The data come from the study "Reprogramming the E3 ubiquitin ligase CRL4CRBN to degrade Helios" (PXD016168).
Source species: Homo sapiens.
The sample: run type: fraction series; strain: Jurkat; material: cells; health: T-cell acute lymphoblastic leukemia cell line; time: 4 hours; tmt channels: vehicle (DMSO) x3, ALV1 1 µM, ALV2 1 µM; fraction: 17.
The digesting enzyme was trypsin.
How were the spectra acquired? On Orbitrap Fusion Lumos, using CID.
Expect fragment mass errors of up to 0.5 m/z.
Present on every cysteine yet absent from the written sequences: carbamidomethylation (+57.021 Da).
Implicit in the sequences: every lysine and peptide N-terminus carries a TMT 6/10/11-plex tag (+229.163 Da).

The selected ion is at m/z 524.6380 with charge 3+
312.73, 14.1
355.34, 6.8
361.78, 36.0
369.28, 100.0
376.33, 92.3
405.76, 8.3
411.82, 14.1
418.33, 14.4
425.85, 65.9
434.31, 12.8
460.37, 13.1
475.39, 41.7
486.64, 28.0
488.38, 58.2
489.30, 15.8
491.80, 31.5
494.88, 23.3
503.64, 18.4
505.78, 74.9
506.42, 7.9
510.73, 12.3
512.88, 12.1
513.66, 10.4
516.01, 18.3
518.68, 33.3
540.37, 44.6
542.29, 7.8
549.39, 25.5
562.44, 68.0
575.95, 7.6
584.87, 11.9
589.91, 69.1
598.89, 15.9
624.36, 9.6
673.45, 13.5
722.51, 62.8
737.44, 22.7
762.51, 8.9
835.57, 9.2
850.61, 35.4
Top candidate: HQELLCSVK
Match probability: 0.99
Other possibilities: none
Mods: only the fixed ones
Precursor error: +0.9 ppm
Matched intensity: 71%
Bonds covered: 6 of 8
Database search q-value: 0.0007
Protein: Zinc finger and BTB domain-containing protein 21 (ZBTB21, Q9ULJ3)
Protein positions: 927-935
Species: Homo sapiens
Residues whose order the peaks leave open: H1-E3
Identified fragments: 312.73 [b_3++]; 361.78 [y_4++]; 369.28 [b_4++]; 376.33 [y_1]; 418.33 [y_5++]; 425.85 [b_5++]; 475.39 [y_2]; 505.78 [b_6++]; 518.68 [precursor-H2O+++]; 540.37 [b_7-H2O++]; 549.39 [b_7++]; 562.44 [y_3]; 589.91 [b_8-H2O++]; 598.89 [b_8++]; 624.36 [b_3]; 722.51 [y_4]; 737.44 [b_4]; 835.57 [y_5]; 850.61 [b_5]